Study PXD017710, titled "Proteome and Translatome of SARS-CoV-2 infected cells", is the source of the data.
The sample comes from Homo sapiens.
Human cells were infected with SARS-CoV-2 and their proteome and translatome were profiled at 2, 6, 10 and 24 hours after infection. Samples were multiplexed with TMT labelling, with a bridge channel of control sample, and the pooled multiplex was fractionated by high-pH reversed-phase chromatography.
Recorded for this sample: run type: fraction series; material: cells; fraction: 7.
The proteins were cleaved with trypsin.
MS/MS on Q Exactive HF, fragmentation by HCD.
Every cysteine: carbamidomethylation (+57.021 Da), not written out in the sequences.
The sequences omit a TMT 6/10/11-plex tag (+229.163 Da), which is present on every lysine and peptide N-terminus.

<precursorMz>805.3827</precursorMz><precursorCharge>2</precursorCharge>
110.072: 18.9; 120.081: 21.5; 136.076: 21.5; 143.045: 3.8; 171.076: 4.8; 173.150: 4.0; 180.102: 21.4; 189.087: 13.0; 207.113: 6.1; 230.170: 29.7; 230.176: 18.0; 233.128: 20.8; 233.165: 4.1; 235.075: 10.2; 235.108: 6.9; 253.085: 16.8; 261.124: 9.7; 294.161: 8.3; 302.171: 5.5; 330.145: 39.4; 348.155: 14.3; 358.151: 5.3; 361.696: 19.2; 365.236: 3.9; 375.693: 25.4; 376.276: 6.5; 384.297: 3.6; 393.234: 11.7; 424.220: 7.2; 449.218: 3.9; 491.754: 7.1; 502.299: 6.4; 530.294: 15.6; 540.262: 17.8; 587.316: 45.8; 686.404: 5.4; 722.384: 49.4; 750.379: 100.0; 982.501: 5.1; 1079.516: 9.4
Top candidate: YHGYPYSFLM[+15.9949]S (prob. 99%)
Molecular formula: C74[13C]4H105N14[15N]O20S
Explained intensity: 78%
Cleavages seen: 6 of 10
Organism: Homo sapiens
Measured neutral mass: 1608.751 Da
Assigned peaks: Imm-H (110.07), Imm-F (120.08), Imm-Y (136.08), y2-64 (189.09), internal SF-28 (207.11), cleaved tag (230.17), internal YP-28 (233.13), y2-18 (235.08), internal SF (235.11), y2 (253.09), internal YP (261.12), y3-64 (302.17), internal PYS-18 (330.15), internal PYS (348.16), internal HGY (358.15), a1 (365.24), b1 (393.23), b5(2+) (424.22), a2 (502.30), b2 (530.29), b7-18(2+) (540.26), b3 (587.32), a4 (722.38), b4 (750.38), b7-18 (1079.52)